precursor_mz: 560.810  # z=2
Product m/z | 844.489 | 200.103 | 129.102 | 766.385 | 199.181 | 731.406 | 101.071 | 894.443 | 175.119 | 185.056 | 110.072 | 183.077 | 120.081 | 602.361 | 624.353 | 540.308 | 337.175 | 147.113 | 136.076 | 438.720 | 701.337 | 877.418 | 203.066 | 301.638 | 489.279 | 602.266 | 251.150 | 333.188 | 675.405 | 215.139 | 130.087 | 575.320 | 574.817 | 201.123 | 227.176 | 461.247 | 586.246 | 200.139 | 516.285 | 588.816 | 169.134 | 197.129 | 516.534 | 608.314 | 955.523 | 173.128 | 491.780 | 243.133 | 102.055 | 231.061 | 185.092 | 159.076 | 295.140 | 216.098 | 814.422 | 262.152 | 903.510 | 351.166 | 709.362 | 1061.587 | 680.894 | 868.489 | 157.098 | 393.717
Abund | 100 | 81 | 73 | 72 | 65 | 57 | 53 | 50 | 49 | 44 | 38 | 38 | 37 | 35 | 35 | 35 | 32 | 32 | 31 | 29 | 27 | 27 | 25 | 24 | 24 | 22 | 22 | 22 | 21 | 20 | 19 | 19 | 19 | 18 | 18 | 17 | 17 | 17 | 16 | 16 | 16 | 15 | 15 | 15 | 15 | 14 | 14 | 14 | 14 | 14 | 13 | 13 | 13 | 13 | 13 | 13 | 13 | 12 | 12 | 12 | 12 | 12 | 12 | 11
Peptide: LLQGTFQASR - 99%
Modifications: none; Formula: C49H81N15O15; Monoisotopic mass: 1119.6037 Da; Bonds covered: 8 of 9; Order not fixed by the main ion series: none
Ion assignments:
766.385  y7
199.181  a2
101.071  immonium Q
894.443  y8
175.119  y1
120.081  immonium F
438.720  y8-18^2
877.418  y8-17
333.188  y3
227.176  b2
461.247  y4
608.314  y5
262.152  y2
709.362  y6

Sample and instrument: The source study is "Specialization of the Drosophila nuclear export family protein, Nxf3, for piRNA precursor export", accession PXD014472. organism=Drosophila melanogaster. Digested with trypsin. Note that the data were acquired on Q Exactive HF with HCD fragmentation.